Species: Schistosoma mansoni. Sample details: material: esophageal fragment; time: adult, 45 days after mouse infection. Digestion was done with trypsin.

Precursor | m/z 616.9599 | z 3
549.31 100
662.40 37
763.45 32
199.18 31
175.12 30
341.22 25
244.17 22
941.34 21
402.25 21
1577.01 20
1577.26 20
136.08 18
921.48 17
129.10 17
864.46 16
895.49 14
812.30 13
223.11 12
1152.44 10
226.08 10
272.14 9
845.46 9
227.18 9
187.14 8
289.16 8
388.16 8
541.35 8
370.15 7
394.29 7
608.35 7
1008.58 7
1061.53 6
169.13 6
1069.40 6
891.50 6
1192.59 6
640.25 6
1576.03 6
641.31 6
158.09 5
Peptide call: QNYNHDGEQTIFINR
How sure: 99%
Other possibilities: -
Modifications: none | Matched intensity: 54% | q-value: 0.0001 | Precursor neutral mass: 1847.858 Da | Stretches of unproven order: Q1-H5, D6-E8
Annotated peaks:
immonium Y	136.08
y1-NH3	158.09
y1	175.12
b2-NH3	226.08
y2-NH3	272.14
y2	289.16
b3-H2O	388.16
y3	402.25
y4	549.31
b5-NH3	640.25
y5	662.40
y6	763.45
b7-NH3	812.30
y7	891.50
b8-NH3	941.34
b9-NH3	1069.40
y10	1192.59